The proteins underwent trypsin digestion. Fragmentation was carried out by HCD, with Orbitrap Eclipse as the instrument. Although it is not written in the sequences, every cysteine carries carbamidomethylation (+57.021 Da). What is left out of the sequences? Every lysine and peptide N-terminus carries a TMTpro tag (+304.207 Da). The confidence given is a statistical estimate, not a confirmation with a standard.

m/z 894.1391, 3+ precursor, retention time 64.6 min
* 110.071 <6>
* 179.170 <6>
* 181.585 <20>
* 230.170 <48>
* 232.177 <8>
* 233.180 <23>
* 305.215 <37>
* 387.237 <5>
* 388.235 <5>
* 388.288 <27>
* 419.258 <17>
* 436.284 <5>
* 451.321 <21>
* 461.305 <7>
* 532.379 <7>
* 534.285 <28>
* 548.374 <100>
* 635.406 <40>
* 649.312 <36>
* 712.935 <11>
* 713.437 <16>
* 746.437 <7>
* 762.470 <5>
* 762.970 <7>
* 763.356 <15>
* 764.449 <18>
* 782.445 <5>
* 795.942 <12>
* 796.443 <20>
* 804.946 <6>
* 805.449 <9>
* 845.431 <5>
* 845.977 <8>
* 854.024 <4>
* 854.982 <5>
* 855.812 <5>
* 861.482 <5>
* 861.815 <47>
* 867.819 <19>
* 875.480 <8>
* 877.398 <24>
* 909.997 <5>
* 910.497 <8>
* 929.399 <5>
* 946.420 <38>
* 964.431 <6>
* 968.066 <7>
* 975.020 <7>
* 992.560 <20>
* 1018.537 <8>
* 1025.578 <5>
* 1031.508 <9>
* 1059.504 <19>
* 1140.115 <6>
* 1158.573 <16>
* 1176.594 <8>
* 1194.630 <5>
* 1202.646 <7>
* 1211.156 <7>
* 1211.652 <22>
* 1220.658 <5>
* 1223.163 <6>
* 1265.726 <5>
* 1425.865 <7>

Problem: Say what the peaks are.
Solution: 305.215 -> intact tag; 419.258 -> b1; 451.321 -> y1; 532.379 -> internal-VK; 534.285 -> b2; 548.374 -> y2; 635.406 -> y3; 649.312 -> b3; 712.935 -> y7^2+; 713.437 -> y7^2+ 13C; 746.437 -> y4-H2O; 762.470 -> y8^2+; 762.970 -> y8^2+ 13C; 763.356 -> b4; 764.449 -> y4; 795.942 -> b9-H3PO4^2+; 796.443 -> b9-H3PO4^2+ 13C; 861.482 -> precursor-H3PO4^3+; 875.480 -> y5-H2O; 877.398 -> b5; 909.997 -> b11-H3PO4^2+; 910.497 -> b11-H3PO4^2+ 13C; 946.420 -> b6-H3PO4; 992.560 -> y6; 1059.504 -> b7-H3PO4; 1158.573 -> b8-H3PO4

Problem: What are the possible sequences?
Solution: NDDNNS[Phospho]IVKVEESPK
How sure: confident, 99%
Alternative assignments: n/a